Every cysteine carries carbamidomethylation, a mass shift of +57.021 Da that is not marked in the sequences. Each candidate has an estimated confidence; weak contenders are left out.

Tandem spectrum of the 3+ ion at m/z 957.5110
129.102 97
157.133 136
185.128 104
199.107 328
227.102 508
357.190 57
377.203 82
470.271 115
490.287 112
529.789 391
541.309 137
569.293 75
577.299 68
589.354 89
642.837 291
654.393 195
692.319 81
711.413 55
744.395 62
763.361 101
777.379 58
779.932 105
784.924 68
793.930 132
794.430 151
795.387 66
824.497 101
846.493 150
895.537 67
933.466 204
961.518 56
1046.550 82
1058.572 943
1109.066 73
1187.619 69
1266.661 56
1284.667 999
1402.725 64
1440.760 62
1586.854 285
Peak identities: y1-H2O (129.102), a2 (157.133), b2 (185.128), internal PE-CO (199.107), internal PE (227.102), internal NK[GG] (357.190), y3 (377.203), internal LNK[GG] (470.271), y4 (490.287), y10(2+) (529.789), b4 (541.309), internal PDGSLV (569.293), y5 (589.354), y12(2+) (642.837), b5 (654.393), b6 (711.413), b13(2+) (744.395), b14-H2O(2+) (784.924), b14(2+) (793.930), b14(2+)+i (794.430), b7 (824.497), y8 (846.493), b8 (895.537), y9 (961.518), y10 (1058.572), y21(2+) (1109.066), y11 (1187.619), y12-H2O (1266.661), y12 (1284.667), y14 (1440.760), b14 (1586.854)
Leading candidate: ALNK[GG]LGLADKYEGVPEPDGSLVLTEK
Match confidence: 99%
Other candidates: -
Modifications: a diglycine remnant of ubiquitin on K4 | Elemental formula: C127H208N32O43 | Calculated monoisotopic mass: 2869.5073 Da | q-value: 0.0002 | Protein: 60s ribosomal protein l5 (A0A0F7SHW7) | Protein positions: 109-134 | Protein's organism: Phaffia rhodozyma | Residues whose order the peaks leave open: A1-L2, N3-K4, D9-E12, G19-L21, T24-K26

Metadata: Species: Phaffia rhodozyma. Sample details: strain: CBS 6938; material: cells; time: 12 h culture; extract: K-ε-GG ubiquitin remnant peptide enrichment. Peptides were produced with trypsin as the protease. Mass spectrometer Q Exactive HF-X, fragmentation HCD.